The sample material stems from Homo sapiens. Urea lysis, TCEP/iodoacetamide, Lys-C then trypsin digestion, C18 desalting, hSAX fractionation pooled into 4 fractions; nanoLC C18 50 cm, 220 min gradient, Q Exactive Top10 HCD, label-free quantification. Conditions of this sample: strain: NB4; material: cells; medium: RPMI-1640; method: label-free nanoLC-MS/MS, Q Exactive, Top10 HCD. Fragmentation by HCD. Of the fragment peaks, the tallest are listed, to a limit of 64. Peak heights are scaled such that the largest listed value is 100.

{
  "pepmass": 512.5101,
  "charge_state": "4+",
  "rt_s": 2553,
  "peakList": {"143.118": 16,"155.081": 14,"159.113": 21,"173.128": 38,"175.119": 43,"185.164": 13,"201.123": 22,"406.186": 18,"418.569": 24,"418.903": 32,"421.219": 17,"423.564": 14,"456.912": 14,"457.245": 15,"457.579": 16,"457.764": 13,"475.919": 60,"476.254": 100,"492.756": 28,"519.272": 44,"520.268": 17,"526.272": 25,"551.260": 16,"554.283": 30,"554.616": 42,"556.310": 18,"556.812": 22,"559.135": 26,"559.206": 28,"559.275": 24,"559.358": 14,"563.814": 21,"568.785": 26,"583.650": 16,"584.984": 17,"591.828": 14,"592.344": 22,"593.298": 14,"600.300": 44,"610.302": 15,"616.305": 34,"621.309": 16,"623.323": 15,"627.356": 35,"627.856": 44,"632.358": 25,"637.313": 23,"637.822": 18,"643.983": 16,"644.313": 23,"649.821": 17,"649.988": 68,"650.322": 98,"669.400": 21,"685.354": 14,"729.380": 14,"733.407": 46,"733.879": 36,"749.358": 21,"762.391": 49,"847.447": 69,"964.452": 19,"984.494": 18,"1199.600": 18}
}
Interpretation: VTADHGPAVSGAHNTIIC[+57.0215]AR, near certain, 99%
Modifications: carbamidomethylation on C18 | Molecular formula: C85H139N29O28S | Theoretical neutral mass: 2046.0065 Da | Bonds covered: 15 of 19 | Measured neutral mass: 2046.011 Da | Residues whose order the peaks leave open: A3-D4, S10-A12, C18-A19
Ions assigned: 173.13 = a2, 175.12 = y1, 201.12 = b2, 406.19 = y3, 457.25 = y13(3+), 457.58 = y13(3+) iso1, 492.76 = y8(2+), 519.27 = y4, 554.28 = y16(3+), 554.62 = y16(3+) iso1, 600.30 = y11(2+), 616.31 = y18(3+), 632.36 = y5, 649.99 = y19(3+), 650.32 = y19(3+) iso1, 685.35 = y13(2+), 733.41 = y6, 733.88 = y14(2+), 749.36 = b8, 762.39 = y15(2+), 847.45 = y7, 984.49 = y8, 1199.60 = y11